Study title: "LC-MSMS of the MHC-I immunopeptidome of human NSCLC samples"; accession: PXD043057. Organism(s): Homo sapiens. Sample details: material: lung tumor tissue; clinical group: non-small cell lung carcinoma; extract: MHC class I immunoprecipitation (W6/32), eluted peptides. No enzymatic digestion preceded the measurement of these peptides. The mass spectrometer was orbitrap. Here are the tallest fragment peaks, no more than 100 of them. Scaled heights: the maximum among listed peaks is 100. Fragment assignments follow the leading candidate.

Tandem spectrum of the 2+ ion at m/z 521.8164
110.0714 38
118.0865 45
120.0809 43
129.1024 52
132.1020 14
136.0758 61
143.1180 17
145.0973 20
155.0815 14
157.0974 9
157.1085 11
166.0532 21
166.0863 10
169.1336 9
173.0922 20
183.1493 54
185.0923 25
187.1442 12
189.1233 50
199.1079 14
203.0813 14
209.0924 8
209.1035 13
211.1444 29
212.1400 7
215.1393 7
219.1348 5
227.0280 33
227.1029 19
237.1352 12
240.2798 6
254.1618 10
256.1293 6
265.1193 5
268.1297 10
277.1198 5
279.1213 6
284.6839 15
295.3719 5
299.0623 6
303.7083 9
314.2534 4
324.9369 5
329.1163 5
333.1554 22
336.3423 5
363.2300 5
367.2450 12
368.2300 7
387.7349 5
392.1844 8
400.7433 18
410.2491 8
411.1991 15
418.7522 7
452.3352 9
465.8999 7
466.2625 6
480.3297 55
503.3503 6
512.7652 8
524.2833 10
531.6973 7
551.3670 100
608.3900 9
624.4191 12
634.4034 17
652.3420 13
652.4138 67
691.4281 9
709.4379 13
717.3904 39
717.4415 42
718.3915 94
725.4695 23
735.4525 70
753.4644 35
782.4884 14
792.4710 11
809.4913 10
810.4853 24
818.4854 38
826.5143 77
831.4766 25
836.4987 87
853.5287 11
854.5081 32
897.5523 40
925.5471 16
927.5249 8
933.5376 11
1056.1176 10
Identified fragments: 118.09 y1 +V; 189.12 y2 +A; 254.16 b2 +RP; 367.25 b3 +L; 480.33 b4 +L; 551.37 b5 +A; 652.41 b6 +T; 753.46 b7 +T; 854.51 b8 +T; 925.55 b9 +A; 237.14 b2-NH3; 634.40 b6-H2O; 735.45 b7-H2O; 368.23 b7-H2O^2; 836.50 b8-H2O; 418.75 b8-H2O^2; 452.34 a4; 624.42 a6; 725.47 a7; 826.51 a8; 897.55 a9
Likeliest peptide: RPLLATTTAV - almost certain, 99%
Modified residues: none | Calculated mass: 1041.6182 Da | Mass error: +0.0 ppm | Share of listed intensity explained: 40% | Bonds covered: 8 of 9 | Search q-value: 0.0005 | Source protein: Histone-lysine N-methyltransferase SETD2 (SETD2, Q9BYW2) | Species: Homo sapiens | Observed mass: 1041.618 Da